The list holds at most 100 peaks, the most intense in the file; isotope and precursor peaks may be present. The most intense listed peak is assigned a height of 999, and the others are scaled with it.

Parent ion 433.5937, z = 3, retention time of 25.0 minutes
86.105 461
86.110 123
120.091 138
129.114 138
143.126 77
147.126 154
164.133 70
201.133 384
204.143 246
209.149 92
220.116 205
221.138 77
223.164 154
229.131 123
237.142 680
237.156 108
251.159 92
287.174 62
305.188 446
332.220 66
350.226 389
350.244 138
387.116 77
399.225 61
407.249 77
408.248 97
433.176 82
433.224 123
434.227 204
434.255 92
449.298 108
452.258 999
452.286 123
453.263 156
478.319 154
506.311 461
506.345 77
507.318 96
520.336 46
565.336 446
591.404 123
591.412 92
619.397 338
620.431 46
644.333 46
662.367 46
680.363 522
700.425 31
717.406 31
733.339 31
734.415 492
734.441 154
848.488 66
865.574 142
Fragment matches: 204.143 (y2); 209.149 (a2); 237.142 (b2); 287.174 (y3-H2O); 305.188 (y3); 332.220 (b3-H2O); 350.226 (b3); 399.225 (int GIDI); 407.249 (int HIVG); 449.298 (b4); 452.258 (y4); 453.263 (y4 M+1); 478.319 (a5); 506.311 (b5); 507.318 (b5 M+1); 565.336 (y5); 591.404 (a6); 619.397 (b6); 662.367 (y6-H2O); 680.363 (y6); 734.415 (b7)
Sequence: VHIVGIDIFTGK [50%]; alternatively VHLVGIDIFTGK [50%]
Neutral mass: 1297.759 Da

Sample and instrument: Sample source (organism): Schistosoma haematobium. Experimental condition: run type: fraction series; strain: Egyptian strain; extract: OFFGEL fraction, trypsin digest; fraction: 16. Proteins were digested with trypsin. What were the spectra measured on? TripleTOF 5600.